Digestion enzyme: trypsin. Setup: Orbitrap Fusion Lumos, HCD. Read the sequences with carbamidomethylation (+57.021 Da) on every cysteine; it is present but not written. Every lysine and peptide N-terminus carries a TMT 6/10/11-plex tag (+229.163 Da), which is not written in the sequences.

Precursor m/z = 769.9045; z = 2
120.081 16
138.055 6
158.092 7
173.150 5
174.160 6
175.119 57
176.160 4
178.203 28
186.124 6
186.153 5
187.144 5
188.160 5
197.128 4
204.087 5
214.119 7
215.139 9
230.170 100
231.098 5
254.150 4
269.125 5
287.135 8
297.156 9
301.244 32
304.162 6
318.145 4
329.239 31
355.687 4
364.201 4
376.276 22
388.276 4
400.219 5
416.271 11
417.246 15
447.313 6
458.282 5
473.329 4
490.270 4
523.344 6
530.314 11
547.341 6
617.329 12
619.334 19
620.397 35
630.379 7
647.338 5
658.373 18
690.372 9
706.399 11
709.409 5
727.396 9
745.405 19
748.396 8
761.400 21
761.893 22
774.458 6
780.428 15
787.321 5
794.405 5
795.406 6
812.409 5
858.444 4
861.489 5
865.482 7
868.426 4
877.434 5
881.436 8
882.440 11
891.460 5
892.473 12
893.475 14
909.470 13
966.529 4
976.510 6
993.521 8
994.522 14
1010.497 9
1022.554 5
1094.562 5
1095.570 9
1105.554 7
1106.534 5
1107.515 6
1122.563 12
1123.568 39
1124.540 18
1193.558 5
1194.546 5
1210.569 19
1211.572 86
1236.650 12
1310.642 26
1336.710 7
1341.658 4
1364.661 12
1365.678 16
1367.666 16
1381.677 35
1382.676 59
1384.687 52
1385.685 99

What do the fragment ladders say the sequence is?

At charge 2+, a precursor m/z of 769.9045 gives a neutral mass of 1537.794 Da.

Here is the y series, read from the C-terminus and starting from water plus a proton (19.018):
y1 175.119: +156.101 = R
y2 304.162: +129.043 = E
y3 417.246: +113.084 = L/I
y5 647.338: +230.092 = tentatively E + T, or M + V, order unknown
y6 794.405: +147.067 = F
y7 881.436: +87.031 = S
y ion 1210.569: +329.133 = a gap that this step does not resolve
Delta mass, final y ion to intact peptide (MH+): 328.23 = V with the terminal +229.16

b series, read from the N-terminus, starting from a proton (1.007):
b1 329.239: +328.232 = V with the terminal +229.16
b2 416.271: +87.032 = S
b3 530.314: +114.043 = N
b4 658.373: +128.059 = Q
b5 745.405: +87.032 = S
b6 892.473: +147.068 = F
b7 993.521: +101.048 = T
b8 1122.563: +129.042 = E
From the last b ion to the whole peptide (MH+ - H2O): 398.23 = a gap that this step does not resolve

It matches VSNQSFTEIER, which is 1537.794 Da by calculation. Caveat: nothing in these steps tells L from I.

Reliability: confident
Peak labels: 230.170 whole tag, 175.119 y(1), 301.244 a(1), 329.239 b(1), 745.405 b(5), 1210.569 y(10), 658.373 b(4), 120.081 Imm-F, 417.246 y(3), 892.473 b(6), 1122.563 b(8), 416.271 b(2), 530.314 b(3), 727.396 b(5)-H2O, 881.436 y(7), 993.521 b(7), 287.135 y(2)-NH3, 158.092 y(1)-NH3, 630.379 a(4), 304.162 y(2), 1094.562 a(8), 400.219 y(3)-NH3, 647.338 y(5), 794.405 y(6), 388.276 a(2)